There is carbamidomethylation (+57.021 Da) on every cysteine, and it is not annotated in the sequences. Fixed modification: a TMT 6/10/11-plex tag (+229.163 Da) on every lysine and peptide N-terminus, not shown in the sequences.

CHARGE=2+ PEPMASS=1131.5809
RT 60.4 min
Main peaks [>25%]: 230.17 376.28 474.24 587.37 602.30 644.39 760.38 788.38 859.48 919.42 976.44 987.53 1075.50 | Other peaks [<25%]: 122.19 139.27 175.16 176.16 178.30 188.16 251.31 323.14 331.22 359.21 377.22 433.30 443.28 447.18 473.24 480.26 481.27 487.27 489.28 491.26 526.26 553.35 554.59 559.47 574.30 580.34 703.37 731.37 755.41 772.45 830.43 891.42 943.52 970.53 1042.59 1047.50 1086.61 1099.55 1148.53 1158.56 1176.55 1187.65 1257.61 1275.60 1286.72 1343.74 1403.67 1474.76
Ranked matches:
#1 EDQWMGVTVQSQGPGGK, probability 0.99
Modified residues: only the fixed ones
Theoretical neutral mass: 2261.1516 Da
Precursor error: -1.9 ppm
Matched intensity: 82%
Observed mass: 2261.147 Da
Labelled peaks:
  230.17 whole tag
  331.22 a_1
  359.21 b_1
  376.28 y_1
  433.30 y_2
  474.24 b_2
  574.30 a_3
  587.37 y_4
  602.30 b_3
  644.39 y_5
  755.41 y_6-NH3
  760.38 a_4
  772.45 y_6
  788.38 b_4
  859.48 y_7
  891.42 a_5
  919.42 b_5
  976.44 b_6
  987.53 y_8
  1047.50 a_7
  1075.50 b_7
  1086.61 y_9
  1158.56 b_8-H2O
  1176.55 b_8
  1187.65 y_10
  1257.61 b_9-H2O
  1275.60 b_9
  1286.72 y_11
  1343.74 y_12
  1403.67 b_10

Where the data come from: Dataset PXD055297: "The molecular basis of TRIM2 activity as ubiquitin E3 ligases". Species in the dataset: Homo sapiens and Mus musculus. Lysis, reduction/alkylation, SP3 trypsin digestion, TMT isobaric labelling, pooling, offline high pH reversed-phase fractionation; nanoLC C18 with DDA on Orbitrap Fusion Lumos, positive mode. Recorded for this sample: method: TMT isobaric labelling, high pH reversed-phase fractionation, nanoLC-MS/MS DDA; fraction: fraction 10. Proteolysis was carried out with trypsin. Fragmentation | HCD.